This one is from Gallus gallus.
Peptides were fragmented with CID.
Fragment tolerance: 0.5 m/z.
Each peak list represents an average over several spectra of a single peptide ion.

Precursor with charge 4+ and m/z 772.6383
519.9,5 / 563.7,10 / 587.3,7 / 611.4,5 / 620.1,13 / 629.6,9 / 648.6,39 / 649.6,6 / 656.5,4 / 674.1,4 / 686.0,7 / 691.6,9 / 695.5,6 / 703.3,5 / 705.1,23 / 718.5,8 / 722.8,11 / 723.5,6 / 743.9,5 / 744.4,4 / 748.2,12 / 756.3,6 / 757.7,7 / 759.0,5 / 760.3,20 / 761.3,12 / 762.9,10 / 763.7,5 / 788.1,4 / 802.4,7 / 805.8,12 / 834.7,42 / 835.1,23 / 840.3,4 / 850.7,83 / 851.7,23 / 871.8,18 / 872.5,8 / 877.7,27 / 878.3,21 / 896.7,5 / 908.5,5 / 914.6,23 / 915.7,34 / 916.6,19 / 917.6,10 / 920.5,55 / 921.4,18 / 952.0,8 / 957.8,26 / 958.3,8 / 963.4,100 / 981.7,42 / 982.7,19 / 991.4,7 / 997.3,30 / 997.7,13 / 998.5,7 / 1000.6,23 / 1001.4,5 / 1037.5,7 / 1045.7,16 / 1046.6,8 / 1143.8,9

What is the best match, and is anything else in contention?
VTEQESKPVQMMYQIGLFRVASMASEK - secure

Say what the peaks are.
563.7 b10 2+ or y10 2+
587.3 b5
629.6 b11 2+
648.6 y12 2+
705.1 y13 2+
723.5 y7
762.9 y20 3+
802.4 b7
834.7 y22 3+
850.7 y15 2+
877.7 y23 3+
915.7 y16 2+
920.5 y24 3+
963.4 y25 3+
981.7 y17 2+
1045.7 y18 2+
1143.8 y20 2+

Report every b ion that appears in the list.
b5, b7 and b11.

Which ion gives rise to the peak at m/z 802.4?
Ion: b7. m/z: 802.4. Corresponds to the first 7 residues (VTEQESK), charge 1+.

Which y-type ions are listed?
y7, y12, y13, y15, y16, y17, y18, y20, y22, y23, y24 and y25.